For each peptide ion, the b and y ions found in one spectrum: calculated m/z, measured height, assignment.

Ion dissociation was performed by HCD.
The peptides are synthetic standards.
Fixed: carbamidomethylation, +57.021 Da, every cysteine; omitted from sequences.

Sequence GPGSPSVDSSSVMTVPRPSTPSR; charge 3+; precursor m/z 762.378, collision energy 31
```
> 155.0815 11 <b2+>,
> 175.1190 4 <y1+>,
> 212.1030 6 <b3+>,
> 299.1350 16 <b4+>,
> 359.2037 1 <y3+>,
> 396.1878 1 <b5+>,
> 449.2487 1 <y8++>,
> 483.2198 1 <b6+>,
> 498.7829 1 <y9++>,
> 549.3067 1 <y10++>,
> 582.2882 1 <b7+>,
> 614.8270 3 <y11++>,
> 644.3362 5 <y6+>,
> 664.3612 3 <y12++>,
> 707.8772 6 <y13++>,
> 751.3932 12 <y14++>,
> 794.9092 36 <y15++>,
> 852.4227 42 <y16++>,
> 897.4901 2 <y8+>,
> 901.9569 19 <y17++>,
> 945.4729 25 <y18++>,
> 963.9649 1 <b20++>,
> 993.9993 100 <y19++>,
> 1037.5153 4 <y20++>,
> 1066.0260 15 <y21++>
```

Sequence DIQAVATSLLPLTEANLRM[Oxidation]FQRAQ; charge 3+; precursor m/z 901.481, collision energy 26
```
> 147.0764 62 <y1+>,
> 229.1183 11 <b2+>,
> 357.1768 21 <b3+>,
> 428.2140 27 <b4+>,
> 527.2824 17 <b5+>,
> 598.3195 7 <b6+>,
> 699.3672 6 <b7+>,
> 845.9383 33 <y14++>,
> 902.4803 34 <y15++>,
> 959.0224 19 <y16++>,
> 1002.5384 35 <y17++>,
> 1053.0623 57 <y18++>,
> 1088.5808 100 <y19++>,
> 1138.1150 31 <y20++>,
> 1173.6335 22 <y21++>
```

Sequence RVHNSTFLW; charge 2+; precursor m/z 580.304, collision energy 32
```
> 205.0972 100 <y1+>,
> 297.6590 7 <b5++>,
> 318.1812 21 <y2+>,
> 348.1828 19 <b6++>,
> 393.2357 7 <b3+>,
> 421.7170 15 <b7++>,
> 507.2786 4 <b4+>,
> 594.3107 4 <b5+>,
> 695.3583 29 <b6+>,
> 842.4268 68 <b7+>,
> 955.5108 42 <b8+>
```

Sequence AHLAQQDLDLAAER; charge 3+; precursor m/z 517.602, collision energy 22
```
> 175.1190 4 <y1+>,
> 209.1033 4 <b2+>,
> 223.6215 1 <y4++>,
> 261.1452 6 <b5++>,
> 280.1635 11 <y5++>,
> 304.1616 8 <y2+>,
> 322.1874 5 <b3+>,
> 325.1745 10 <b6++>,
> 337.6770 3 <y6++>,
> 375.1987 41 <y3+>,
> 382.6879 39 <b7++>,
> 393.2245 10 <b4+>,
> 394.2191 5 <y7++>,
> 439.2299 12 <b8++>,
> 446.2358 78 <y4+>,
> 496.7434 27 <b9++>,
> 515.7618 4 <y9++>,
> 521.2831 24 <b5+>,
> 553.2855 13 <b10++>,
> 559.3198 45 <y5+>,
> 579.7911 2 <y10++>,
> 588.8040 6 <b11++>,
> 624.3226 1 <b12++>,
> 649.3416 11 <b6+>,
> 674.3468 100 <y6+>,
> 764.3686 69 <b7+>,
> 787.4308 19 <y7+>,
> 877.4526 8 <b8+>,
> 902.4578 12 <y8+>,
> 992.4796 42 <b9+>,
> 1030.5164 1 <y9+>
```

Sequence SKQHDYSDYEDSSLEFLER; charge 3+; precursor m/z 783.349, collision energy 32
```
> 175.1190 27 <y1+>,
> 216.1343 6 <b2+>,
> 298.6430 1 <b5++>,
> 304.1616 16 <y2+>,
> 344.1928 5 <b3+>,
> 380.1747 4 <b6++>,
> 403.7240 1 <y6++>,
> 417.2456 20 <y3+>,
> 423.6907 2 <b7++>,
> 481.2041 28 <b8++>,
> 562.7358 21 <b9++>,
> 564.3140 74 <y4+>,
> 596.2787 18 <b5+>,
> 627.2571 21 <b10++>,
> 684.7706 28 <b11++>,
> 693.3566 100 <y5+>,
> 728.2866 10 <b12++>,
> 759.3420 14 <b6+>,
> 771.8026 6 <b13++>,
> 806.4407 62 <y6+>,
> 828.3446 5 <b14++>,
> 846.3741 9 <b7+>,
> 892.8659 4 <b15++>,
> 893.4727 52 <y7+>,
> 961.4010 32 <b8+>,
> 980.5048 57 <y8+>,
> 1095.5317 63 <y9+>,
> 1124.4644 15 <b9+>,
> 1224.5742 21 <y10+>,
> 1253.5070 8 <b10+>,
> 1368.5338 4 <b11+>,
> 1387.6376 2 <y11+>
```

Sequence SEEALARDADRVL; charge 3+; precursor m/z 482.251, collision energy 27
```
> 132.1019 1 <y1+>,
> 217.0819 36 <b2+>,
> 231.1703 1 <y2+>,
> 346.1245 4 <b3+>,
> 379.1956 1 <b7++>,
> 387.2714 3 <y3+>,
> 417.1616 1 <b4+>,
> 422.7354 2 <y7++>,
> 436.7090 1 <b8++>,
> 458.2540 13 <y8++>,
> 502.2984 1 <y4+>,
> 514.7960 14 <y9++>,
> 530.2457 1 <b5+>,
> 550.3146 38 <y10++>,
> 573.3355 1 <y5+>,
> 614.8359 100 <y11++>,
> 657.3259 1 <b12++>,
> 679.3572 7 <y12++>,
> 688.3624 1 <y6+>
```

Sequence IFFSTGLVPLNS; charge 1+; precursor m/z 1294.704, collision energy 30
```
> 220.0928 23 <y2+>,
> 261.1598 29 <b2+>,
> 333.1768 6 <y3+>,
> 408.2282 13 <b3+>,
> 430.2296 100 <y4+>,
> 495.2602 6 <b4+>,
> 529.2980 25 <y5+>,
> 596.3079 1 <b5+>,
> 653.3293 58 <b6+>,
> 766.4134 27 <b7+>,
> 865.4818 10 <b8+>,
> 962.5346 1 <b9+>
```

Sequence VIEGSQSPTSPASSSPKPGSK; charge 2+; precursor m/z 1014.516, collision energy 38
```
> 147.1128 2 <y1+>,
> 213.1598 29 <b2+>,
> 234.1448 8 <y2+>,
> 291.1663 8 <y3+>,
> 342.2024 7 <b3+>,
> 388.2191 100 <y4+>,
> 399.2238 4 <b4+>,
> 486.2558 4 <b5+>,
> 516.3140 6 <y5+>,
> 521.7800 4 <y11++>,
> 565.2960 2 <y12++>,
> 613.3668 40 <y6+>,
> 664.3463 4 <y14++>,
> 700.3988 13 <y7+>,
> 707.8622 2 <y15++>,
> 787.4308 11 <y8+>,
> 874.4629 15 <y9+>,
> 941.4631 4 <b20++>,
> 945.5000 4 <y10+>,
> 1042.5527 45 <y11+>,
> 1129.5848 12 <y12+>,
> 1230.6324 5 <y13+>,
> 1327.6852 41 <y14+>,
> 1414.7173 15 <y15+>,
> 1686.8293 2 <y18+>
```

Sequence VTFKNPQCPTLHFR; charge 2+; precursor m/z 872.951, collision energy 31
```
> 175.1190 4 <y1+>,
> 201.1234 4 <b2+>,
> 322.1874 5 <y2+>,
> 348.1918 1 <b3+>,
> 459.2463 7 <y3+>,
> 476.2867 5 <b4+>,
> 529.7637 1 <y8++>,
> 572.3303 11 <y4+>,
> 578.2900 8 <y9++>,
> 590.3297 27 <b5+>,
> 635.3115 4 <y10++>,
> 673.3780 1 <y5+>,
> 687.3824 1 <b6+>,
> 699.3589 10 <y11++>,
> 770.4308 17 <y6+>,
> 772.8932 10 <y12++>,
> 815.4410 2 <b7+>,
> 823.4170 3 <y13++>,
> 930.4614 10 <y7+>,
> 975.4717 2 <b8+>,
> 1058.5200 5 <y8+>,
> 1155.5728 100 <y9+>,
> 1269.6157 42 <y10+>,
> 1286.6561 1 <b11+>,
> 1397.7107 4 <y11+>,
> 1423.7151 1 <b12+>,
> 1544.7791 2 <y12+>,
> 1570.7834 1 <b13+>
```

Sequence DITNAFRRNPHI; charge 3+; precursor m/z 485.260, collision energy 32
```
> 132.1019 2 <y1+>,
> 229.1183 5 <b2+>,
> 269.1608 1 <y2+>,
> 330.1660 1 <b3+>,
> 366.2136 2 <y3+>,
> 396.7330 1 <y6++>,
> 470.2672 1 <y7++>,
> 480.2565 1 <y4+>,
> 487.7620 1 <b8++>,
> 505.7858 3 <y8++>,
> 544.7834 1 <b9++>,
> 562.8073 13 <y9++>,
> 593.3098 1 <b10++>,
> 613.3311 100 <y10++>,
> 636.3576 1 <y5+>,
> 661.8392 5 <b11++>,
> 669.8731 2 <y11++>
```

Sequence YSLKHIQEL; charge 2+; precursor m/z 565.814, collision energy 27
```
> 132.1019 11 <y1+>,
> 251.1026 19 <b2+>,
> 261.1445 14 <y2+>,
> 364.1867 1 <b3+>,
> 371.7159 2 <b6++>,
> 384.2242 1 <y6++>,
> 389.2031 12 <y3+>,
> 435.7452 40 <b7++>,
> 440.7662 14 <y7++>,
> 484.2822 28 <y8++>,
> 500.2665 100 <b8++>,
> 502.2871 4 <y4+>,
> 629.3406 10 <b5+>,
> 639.3461 13 <y5+>,
> 742.4246 37 <b6+>,
> 767.4410 17 <y6+>,
> 870.4832 40 <b7+>,
> 880.5251 22 <y7+>,
> 967.5571 15 <y8+>,
> 999.5258 5 <b8+>
```

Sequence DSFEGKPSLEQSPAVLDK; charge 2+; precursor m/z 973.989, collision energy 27
```
> 147.1128 9 <y1+>,
> 262.1397 11 <y2+>,
> 350.1347 8 <b3+>,
> 375.2238 14 <y3+>,
> 474.2922 4 <y4+>,
> 479.1772 15 <b4+>,
> 536.1987 7 <b5+>,
> 642.3821 10 <y6+>,
> 653.3015 3 <b12++>,
> 664.2937 11 <b6+>,
> 706.3932 6 <y13++>,
> 729.4141 7 <y7+>,
> 734.9039 11 <y14++>,
> 737.3464 3 <b14++>,
> 799.4252 6 <y15++>,
> 857.4727 3 <y8+>,
> 872.9594 8 <y16++>,
> 900.9362 4 <b17++>,
> 916.4755 12 <y17++>,
> 961.4625 4 <b9+>,
> 986.5153 4 <y9+>,
> 1090.5051 4 <b10+>,
> 1099.5994 3 <y10+>,
> 1186.6313 4 <y11+>,
> 1218.5637 5 <b11+>,
> 1283.6842 100 <y12+>,
> 1305.5957 8 <b12+>,
> 1411.7792 3 <y13+>,
> 1468.8005 5 <y14+>,
> 1473.6857 3 <b14+>,
> 1572.7540 8 <b15+>,
> 1685.8381 3 <b16+>,
> 1800.8650 3 <b17+>
```